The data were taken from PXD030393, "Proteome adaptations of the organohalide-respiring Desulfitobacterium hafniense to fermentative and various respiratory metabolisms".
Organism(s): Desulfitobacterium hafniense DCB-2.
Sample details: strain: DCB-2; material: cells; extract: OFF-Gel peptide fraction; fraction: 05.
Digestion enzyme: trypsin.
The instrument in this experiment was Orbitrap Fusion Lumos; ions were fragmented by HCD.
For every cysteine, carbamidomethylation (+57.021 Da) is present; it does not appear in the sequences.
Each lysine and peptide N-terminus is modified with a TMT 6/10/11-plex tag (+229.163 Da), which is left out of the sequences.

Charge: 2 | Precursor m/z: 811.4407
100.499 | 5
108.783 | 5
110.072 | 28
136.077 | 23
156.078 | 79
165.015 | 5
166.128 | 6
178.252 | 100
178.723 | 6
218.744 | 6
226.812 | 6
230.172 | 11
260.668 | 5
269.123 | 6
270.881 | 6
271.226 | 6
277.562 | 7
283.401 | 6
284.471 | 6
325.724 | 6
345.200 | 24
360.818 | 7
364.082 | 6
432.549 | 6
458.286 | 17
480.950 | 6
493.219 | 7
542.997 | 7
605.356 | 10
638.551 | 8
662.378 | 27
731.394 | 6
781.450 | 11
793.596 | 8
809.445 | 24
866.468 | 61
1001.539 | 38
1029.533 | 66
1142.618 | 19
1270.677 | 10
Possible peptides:
* DIFGFGYIQPVH [0.99]
Modifications: only the fixed ones
Error: +10.2 ppm
Intensity explained: 64%
Backbone bonds with an ion: 10 of 11
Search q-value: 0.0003
Protein match: Tryptophanase (tnaA, Q24Q61)
Organism: Desulfitobacterium hafniense
Measured neutral mass: 1620.867 Da
Order not shown by the fragments: P10-V11
Peak identities:
- y1, 156.078
- b1, 345.200
- b2, 458.286
- b3, 605.356
- b4, 662.378
- b5, 809.445
- b6, 866.468
- b7, 1029.533
- b8, 1142.618
- b9, 1270.677
- a5, 781.450
- a7, 1001.539
- imm(H), 110.072
- imm(Y), 136.077
- intact tag, 230.172